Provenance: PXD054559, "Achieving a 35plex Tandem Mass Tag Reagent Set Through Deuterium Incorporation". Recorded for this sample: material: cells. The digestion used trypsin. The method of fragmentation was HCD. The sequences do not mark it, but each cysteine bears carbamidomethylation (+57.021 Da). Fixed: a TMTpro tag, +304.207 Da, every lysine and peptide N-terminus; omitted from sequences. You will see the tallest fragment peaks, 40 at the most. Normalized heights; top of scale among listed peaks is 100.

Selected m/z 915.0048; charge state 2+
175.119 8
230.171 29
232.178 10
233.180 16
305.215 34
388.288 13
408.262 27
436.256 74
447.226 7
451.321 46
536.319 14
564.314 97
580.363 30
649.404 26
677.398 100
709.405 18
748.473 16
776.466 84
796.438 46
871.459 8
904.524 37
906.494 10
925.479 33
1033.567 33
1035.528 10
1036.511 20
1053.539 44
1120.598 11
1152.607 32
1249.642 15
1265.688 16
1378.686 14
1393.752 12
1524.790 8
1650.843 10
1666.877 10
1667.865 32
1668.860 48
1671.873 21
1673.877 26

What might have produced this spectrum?
1) MQLVQESEEK [confident, 99%]

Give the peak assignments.
y1 at 451.32, y2 at 580.36, y3 at 709.41, y4 at 796.44, y5 at 925.48, y6 at 1053.54, y7 at 1152.61, y8 at 1265.69, y9 at 1393.75, b1 at 436.26, b2 at 564.31, b3 at 677.40, b4 at 776.47, b5 at 904.52, b6 at 1033.57, b7 at 1120.60, b8 at 1249.64, b9 at 1378.69, y6-H2O at 1035.53, y6-NH3 at 1036.51, a1 at 408.26, a2 at 536.32, a3 at 649.40, a4 at 748.47, precursor-NH3++ at 906.49, intact tag at 305.22

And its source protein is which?
Protein PIGBOS1 (PIGBOS1, A0A0B4J2F0), residues 43 to 52.

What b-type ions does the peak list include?
b1, b2, b3, b4, b5, b6, b7, b8 and b9.

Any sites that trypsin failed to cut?
It has none.